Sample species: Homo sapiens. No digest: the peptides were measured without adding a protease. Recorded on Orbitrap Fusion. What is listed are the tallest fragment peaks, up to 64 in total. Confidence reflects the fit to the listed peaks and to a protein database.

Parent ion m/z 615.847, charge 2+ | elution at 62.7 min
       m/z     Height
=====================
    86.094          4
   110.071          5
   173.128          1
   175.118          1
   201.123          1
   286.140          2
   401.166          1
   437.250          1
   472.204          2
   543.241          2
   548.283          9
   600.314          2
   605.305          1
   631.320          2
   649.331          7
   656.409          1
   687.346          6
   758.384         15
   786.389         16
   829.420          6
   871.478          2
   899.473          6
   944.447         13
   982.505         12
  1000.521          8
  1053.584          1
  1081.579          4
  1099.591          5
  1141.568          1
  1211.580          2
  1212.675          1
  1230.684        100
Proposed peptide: RLYDTHITVL
Probability correct: 0.99
PTMs: none
Elemental formula: C56H91N15O16
Monoisotopic mass: 1229.6768 Da
Share of listed intensity explained: 73%
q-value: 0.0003
Taxon: Homo sapiens
Precursor neutral mass: 1229.679 Da
Fragment matches:
precursor 1230.684
b6 786.389
b8-H2O 982.505
b4 548.283
b8 1000.521
b5 649.331
b7 899.473
b9 1099.591
immonium H 110.071
b9-H2O 1081.579
b5-H2O 631.320
a7 871.478